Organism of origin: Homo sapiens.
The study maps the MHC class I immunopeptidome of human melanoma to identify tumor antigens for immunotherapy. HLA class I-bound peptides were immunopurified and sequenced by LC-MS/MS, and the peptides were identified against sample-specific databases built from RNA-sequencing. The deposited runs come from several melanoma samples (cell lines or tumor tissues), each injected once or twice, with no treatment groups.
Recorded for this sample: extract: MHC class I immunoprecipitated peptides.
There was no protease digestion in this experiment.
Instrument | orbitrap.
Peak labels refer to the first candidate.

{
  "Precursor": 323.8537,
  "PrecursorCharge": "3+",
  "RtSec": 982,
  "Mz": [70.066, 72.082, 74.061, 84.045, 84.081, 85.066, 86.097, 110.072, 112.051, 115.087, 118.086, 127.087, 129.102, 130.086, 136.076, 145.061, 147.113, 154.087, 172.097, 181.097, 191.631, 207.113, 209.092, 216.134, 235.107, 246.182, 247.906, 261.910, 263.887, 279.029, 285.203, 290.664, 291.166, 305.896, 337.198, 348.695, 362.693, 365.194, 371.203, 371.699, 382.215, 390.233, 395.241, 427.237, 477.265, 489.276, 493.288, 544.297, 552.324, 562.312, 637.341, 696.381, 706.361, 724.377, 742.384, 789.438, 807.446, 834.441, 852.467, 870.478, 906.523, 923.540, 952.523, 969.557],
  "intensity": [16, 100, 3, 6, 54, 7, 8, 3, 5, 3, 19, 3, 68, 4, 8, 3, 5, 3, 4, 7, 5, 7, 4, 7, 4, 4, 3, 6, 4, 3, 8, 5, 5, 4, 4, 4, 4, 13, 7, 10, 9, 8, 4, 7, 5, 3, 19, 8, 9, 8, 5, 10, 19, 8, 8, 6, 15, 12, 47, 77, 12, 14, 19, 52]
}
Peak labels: 118.086 (y_1) | 246.182 (y_2) | 390.233 (y_4) | 477.265 (y_5) | 209.092 (b_2) | 365.194 (b_3) | 493.288 (b_4) | 290.664 (b_5^2+) | 637.341 (b_6) | 724.377 (b_7) | 362.693 (b_7^2+) | 852.467 (b_8) | 562.312 (b_5-H2O) | 706.361 (b_7-H2O) | 84.045 (a_1) | 181.097 (a_2) | 337.198 (a_3) | 696.381 (a_7) | 70.066 (Imm-P) | 72.082 (Imm-V) | 84.081 (Imm-K-NH3)
Rank 1: (-17.03)-QPRKSGSKV [0.99]
Modified residues: cyclisation to pyroglutamate on the N-terminus | Chemical formula: C41H72N14O13 | Calculated mass: 968.5403 Da | Precursor mass error: -1.1 ppm | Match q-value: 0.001 | Species: Homo sapiens | Neutral mass: 968.539 Da | Stretches of unproven order: Q1-P2